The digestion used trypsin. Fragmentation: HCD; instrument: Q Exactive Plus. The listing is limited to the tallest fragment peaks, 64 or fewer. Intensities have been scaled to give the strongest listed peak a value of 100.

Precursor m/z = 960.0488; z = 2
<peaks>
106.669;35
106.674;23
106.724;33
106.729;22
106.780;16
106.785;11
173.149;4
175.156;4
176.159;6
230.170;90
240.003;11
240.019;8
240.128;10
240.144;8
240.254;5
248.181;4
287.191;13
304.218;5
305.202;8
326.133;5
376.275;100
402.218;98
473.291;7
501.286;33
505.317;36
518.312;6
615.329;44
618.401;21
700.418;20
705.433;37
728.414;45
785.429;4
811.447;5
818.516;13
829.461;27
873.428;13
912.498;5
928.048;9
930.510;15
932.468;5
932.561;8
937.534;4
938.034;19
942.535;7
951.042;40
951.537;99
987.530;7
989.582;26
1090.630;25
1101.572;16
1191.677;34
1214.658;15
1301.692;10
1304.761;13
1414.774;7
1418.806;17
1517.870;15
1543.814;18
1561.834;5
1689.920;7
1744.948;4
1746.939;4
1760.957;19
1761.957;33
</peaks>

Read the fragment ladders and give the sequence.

Precursor neutral mass is 1918.083 Da (m/z 960.0488, charge state 2+).

The y series goes from the C-terminus, and its starting value is water plus a proton (19.018):
y1 376.275: +357.257 = K(+229.16)
y2 505.317: +129.042 = E
y3 618.401: +113.084 = L/I
y4 705.433: +87.032 = S
y5 818.516: +113.083 = L/I
y6 932.561: +114.045 = N
y7 989.582: +57.021 = G
y8 1090.630: +101.048 = T
y9 1191.677: +101.047 = T
y10 1304.761: +113.084 = L/I
y11 1418.806: +114.045 = N
y12 1517.870: +99.064 = V
Taking the last y ion from MH+ leaves 401.22 = possibly D + G, after taking off the terminal +229.16 (order not shown)

b ladder (N-terminus first), start = proton (1.007):
b1 287.191: +286.184 = G with the terminal +229.16
b2 402.218: +115.027 = D
b3 501.286: +99.068 = V
b4 615.329: +114.043 = N
b5 728.414: +113.085 = L/I
b6 829.461: +101.047 = T
b7 930.510: +101.049 = T
b8 987.530: +57.020 = G
b9 1101.572: +114.042 = N
b10 1214.658: +113.086 = L/I
b11 1301.692: +87.034 = S
b12 1414.774: +113.082 = L/I
b13 1543.814: +129.040 = E
Remaining mass between the last b ion and MH+ - H2O: 357.27 = K(+229.16)

So the match is (+229.16)-GDVNLTTGNLSLEK(+229.16), and its mass works out to 1918.078 Da. The masses do not tell L from I, so that choice is not read from the ladders.

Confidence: high, 99%
Fragment matches: 230.170: intact tag | 287.191: b1 | 376.275: y1 | 402.218: b2 | 473.291: a3 | 501.286: b3 | 505.317: y2 | 615.329: b4 | 618.401: y3 | 700.418: a5 | 705.433: y4 | 728.414: b5 | 811.447: b6-H2O | 818.516: y5 | 829.461: b6 | 912.498: b7-H2O | 930.510: b7 | 932.561: y6 | 951.042: p-H2O²⁺ | 951.537: p-NH3²⁺ | 987.530: b8 | 989.582: y7 | 1090.630: y8 | 1101.572: b9 | 1191.677: y9 | 1214.658: b10 | 1301.692: b11 | 1304.761: y10 | 1414.774: b12 | 1418.806: y11 | 1517.870: y12 | 1543.814: b13